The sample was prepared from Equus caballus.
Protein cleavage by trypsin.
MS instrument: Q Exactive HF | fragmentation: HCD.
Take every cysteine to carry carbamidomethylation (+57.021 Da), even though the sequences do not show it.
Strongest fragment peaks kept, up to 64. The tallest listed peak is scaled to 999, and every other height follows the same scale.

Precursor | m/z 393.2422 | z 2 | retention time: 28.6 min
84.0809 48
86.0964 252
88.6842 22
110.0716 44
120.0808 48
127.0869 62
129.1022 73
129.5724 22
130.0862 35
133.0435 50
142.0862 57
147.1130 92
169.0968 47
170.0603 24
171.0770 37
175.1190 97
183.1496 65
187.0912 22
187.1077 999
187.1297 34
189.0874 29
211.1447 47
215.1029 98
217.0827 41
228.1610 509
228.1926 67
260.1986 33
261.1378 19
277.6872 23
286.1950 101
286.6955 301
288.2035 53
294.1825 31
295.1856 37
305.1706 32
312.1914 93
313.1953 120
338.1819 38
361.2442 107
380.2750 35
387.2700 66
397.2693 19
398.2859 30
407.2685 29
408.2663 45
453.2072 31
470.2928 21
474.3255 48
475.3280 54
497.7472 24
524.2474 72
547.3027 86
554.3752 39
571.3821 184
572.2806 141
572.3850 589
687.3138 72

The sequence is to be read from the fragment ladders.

The precursor m/z of 393.2422 at charge 2+ translates to a neutral mass of 784.470 Da.

Take water plus a proton (19.018) as the start and read the y series from the C-terminus:
y1 147.1130: +128.0952 = K
y2 260.1986: +113.0856 = L/I
y3 361.2442: +101.0456 = T
y4 474.3255: +113.0813 = L/I
y5 571.3821: +97.0566 = P
MH+ - last y ion: 214.10 = possibly D + V

These singly charged ions give only part of the sequence: [214.10 Da]PLTLK. Each L may be isoleucine.

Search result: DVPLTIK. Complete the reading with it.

- DV: calculated 214.095, observed 214.10
Whole peptide: calculated 784.469 Da, measured 784.470.

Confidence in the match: almost certain, 98%
Peak labels: K-NH3 immonium = 84.08 | L/I immonium = 86.10 | y1-H2O = 129.10 | y1-NH3 = 130.09 | y1 = 147.11 | a2 = 187.11 | b2 = 215.10 | y2 = 260.20 | y5^2 = 286.20 | int PLT-H2O = 294.18 | int PLT = 312.19 | y3 = 361.24 | y4 = 474.33 | y5 = 571.38